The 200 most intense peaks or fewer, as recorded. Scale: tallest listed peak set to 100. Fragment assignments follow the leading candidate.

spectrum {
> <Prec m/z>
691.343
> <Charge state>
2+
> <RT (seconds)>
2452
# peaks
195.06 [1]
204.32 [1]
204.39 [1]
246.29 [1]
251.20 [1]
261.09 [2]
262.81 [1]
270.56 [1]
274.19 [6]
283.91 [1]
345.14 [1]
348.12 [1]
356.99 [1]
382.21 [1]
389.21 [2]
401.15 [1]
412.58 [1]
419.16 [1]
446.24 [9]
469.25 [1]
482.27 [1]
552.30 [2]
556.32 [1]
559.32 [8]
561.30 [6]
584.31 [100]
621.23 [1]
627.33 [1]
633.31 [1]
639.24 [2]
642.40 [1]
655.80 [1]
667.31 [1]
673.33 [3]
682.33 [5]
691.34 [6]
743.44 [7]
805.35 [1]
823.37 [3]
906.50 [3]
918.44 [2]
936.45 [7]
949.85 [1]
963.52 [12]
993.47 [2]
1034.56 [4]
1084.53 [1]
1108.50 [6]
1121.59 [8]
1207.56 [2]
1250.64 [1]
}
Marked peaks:
261.09: b2
274.19: y2
348.12: b3
389.21: y3
401.15: b4-H2O
419.16: b4
446.24: y4
482.27: y8++
552.30: y10-H2O++
559.32: y5
561.30: y10++
621.23: b6-H2O
639.24: b6
682.33: precursor-H2O++
691.34: precursor++
743.44: y6
805.35: b7-H2O
823.37: b7
906.50: y7
918.44: b8-H2O
936.45: b8
963.52: y8
993.47: b9
1034.56: y9
1108.50: b10
1121.59: y10
1207.56: b11
1250.64: y11
What it could be:
* MESAGYK(prop)IGDVR (prob. 90%)
Mods: propionylation on K7
Monoisotopic mass: 1380.6708 Da
Cleavages seen: 11 of 11
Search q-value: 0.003
Protein: DNA/RNA-binding protein Alba (albA2, A0A060HN46)
Position in protein: 73-84
Observed mass: 1380.671 Da
Order not fixed by the main ion series: none

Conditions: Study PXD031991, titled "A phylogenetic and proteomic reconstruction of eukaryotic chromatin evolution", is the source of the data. Experimental condition: organism: Acanthamoeba castellanii; extract: acid-extracted histones. The proteins underwent trypsin digestion. Fragmentation: CID; instrument: Orbitrap Fusion Lumos.